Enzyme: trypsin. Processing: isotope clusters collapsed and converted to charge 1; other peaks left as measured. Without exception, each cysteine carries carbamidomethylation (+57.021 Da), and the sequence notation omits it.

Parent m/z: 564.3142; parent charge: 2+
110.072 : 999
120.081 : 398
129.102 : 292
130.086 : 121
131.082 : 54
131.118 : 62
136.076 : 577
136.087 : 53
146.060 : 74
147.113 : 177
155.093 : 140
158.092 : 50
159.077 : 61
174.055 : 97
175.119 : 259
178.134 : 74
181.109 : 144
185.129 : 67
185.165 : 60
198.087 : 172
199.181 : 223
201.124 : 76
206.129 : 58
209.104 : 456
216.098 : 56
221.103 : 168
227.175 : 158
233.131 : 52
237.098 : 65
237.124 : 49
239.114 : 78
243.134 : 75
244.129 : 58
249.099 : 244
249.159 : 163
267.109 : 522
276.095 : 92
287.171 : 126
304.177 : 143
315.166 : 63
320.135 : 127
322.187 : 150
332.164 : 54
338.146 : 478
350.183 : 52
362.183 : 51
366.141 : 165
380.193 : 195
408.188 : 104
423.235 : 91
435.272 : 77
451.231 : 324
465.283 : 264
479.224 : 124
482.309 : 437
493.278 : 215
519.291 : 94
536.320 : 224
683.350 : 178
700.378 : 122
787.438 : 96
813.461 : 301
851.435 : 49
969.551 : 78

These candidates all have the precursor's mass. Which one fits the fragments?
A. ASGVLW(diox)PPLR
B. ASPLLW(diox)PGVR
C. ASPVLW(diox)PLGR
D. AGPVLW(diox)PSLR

A, sequence ASGVLW(diox)PPLR. The b and y ion matches total 8 for A, 4 for B, 3 for C and 1 for D.

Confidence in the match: 0.90
Peak assignments: a2 at 131.082, y1-NH3 at 158.092, b2 at 159.077, y1 at 175.119, b3-H2O at 198.087, b3 at 216.098, a4 at 287.171, b4 at 315.166, y4-NH3 at 465.283, y4 at 482.309, y5-NH3 at 683.350, y5 at 700.378, y6 at 813.461, y8 at 969.551